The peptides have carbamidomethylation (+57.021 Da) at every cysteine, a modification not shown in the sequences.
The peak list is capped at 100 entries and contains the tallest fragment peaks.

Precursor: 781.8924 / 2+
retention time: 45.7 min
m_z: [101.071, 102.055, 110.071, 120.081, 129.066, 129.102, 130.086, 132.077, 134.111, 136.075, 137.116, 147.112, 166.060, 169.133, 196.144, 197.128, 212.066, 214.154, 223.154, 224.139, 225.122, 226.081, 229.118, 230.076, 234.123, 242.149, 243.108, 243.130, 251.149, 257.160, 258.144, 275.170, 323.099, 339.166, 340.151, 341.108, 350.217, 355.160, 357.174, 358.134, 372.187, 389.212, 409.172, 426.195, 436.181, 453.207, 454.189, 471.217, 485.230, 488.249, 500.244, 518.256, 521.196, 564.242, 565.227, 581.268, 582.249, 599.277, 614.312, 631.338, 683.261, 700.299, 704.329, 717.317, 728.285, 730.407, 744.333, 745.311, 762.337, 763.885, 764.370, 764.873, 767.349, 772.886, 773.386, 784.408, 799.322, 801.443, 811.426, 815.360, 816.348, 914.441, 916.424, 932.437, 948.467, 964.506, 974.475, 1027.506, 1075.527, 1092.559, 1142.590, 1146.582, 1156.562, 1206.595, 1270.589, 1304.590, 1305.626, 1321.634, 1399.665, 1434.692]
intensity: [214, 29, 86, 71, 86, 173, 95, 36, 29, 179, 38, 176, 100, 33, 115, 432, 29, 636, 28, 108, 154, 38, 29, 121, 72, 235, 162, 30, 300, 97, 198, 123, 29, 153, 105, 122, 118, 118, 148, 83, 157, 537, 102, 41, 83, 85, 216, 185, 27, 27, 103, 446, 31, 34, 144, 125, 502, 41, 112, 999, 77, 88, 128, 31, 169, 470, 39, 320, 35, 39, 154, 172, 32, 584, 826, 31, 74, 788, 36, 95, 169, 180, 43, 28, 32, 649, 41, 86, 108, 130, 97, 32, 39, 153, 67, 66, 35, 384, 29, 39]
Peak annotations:
* 101.071 = a1
* 102.055 = E immonium
* 129.102 = y1-H2O
* 130.086 = y1-NH3
* 136.075 = Y immonium
* 147.112 = y1
* 214.154 = a2
* 224.139 = b2-H2O
* 225.122 = b2-NH3
* 229.118 = internal-LD
* 230.076 = internal-DN
* 242.149 = b2
* 243.108 = internal-NQ
* 257.160 = y2-H2O
* 258.144 = y2-NH3
* 275.170 = y2
* 339.166 = b3-H2O
* 340.151 = b3-NH3
* 357.174 = b3
* 358.134 = internal-DNQ
* 372.187 = y3-NH3
* 389.212 = y3
* 453.207 = b4-H2O
* 454.189 = b4-NH3
* 471.217 = b4
* 485.230 = internal-LENQ
* 500.244 = y4-H2O
* 518.256 = y4
* 521.196 = internal-DNQY
* 581.268 = b5-H2O
* 582.249 = b5-NH3
* 599.277 = b5
* 614.312 = y5-NH3
* 631.338 = y5
* 730.407 = y6
* 744.333 = b6-H2O
* 745.311 = b6-NH3
* 762.337 = b6
* 772.886 = parent-H2O++
* 773.386 = parent-H2O++ iso1
* 801.443 = y7
* 815.360 = b7-H2O
* 816.348 = b7-NH3
* 914.441 = b8-H2O
* 932.437 = b8
* 964.506 = y8
* 1027.506 = b9-H2O
* 1075.527 = y9-NH3
* 1092.559 = y9
* 1156.562 = b10-H2O
* 1206.595 = y10
* 1270.589 = b11-H2O
* 1321.634 = y11
Peptide candidates:
1. QLDNQYAVLENQK [0.99]
Mods: none
Monoisotopic mass: 1561.7736 Da
Mass error: -2.2 ppm
Share of listed intensity explained: 76%
Precursor neutral mass: 1561.770 Da
Residues the ladder does not order: Q1-L2

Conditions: Sample source (organism): Homo sapiens. Sample details: extract: whole proteome; method: triplex SILAC (light/medium/heavy), basic reversed-phase fractionation, Q Exactive; silac mix: light lenalidomide 1 uM, medium lenalidomide 10 uM, heavy DMSO; fraction: 17. These are HCD spectra.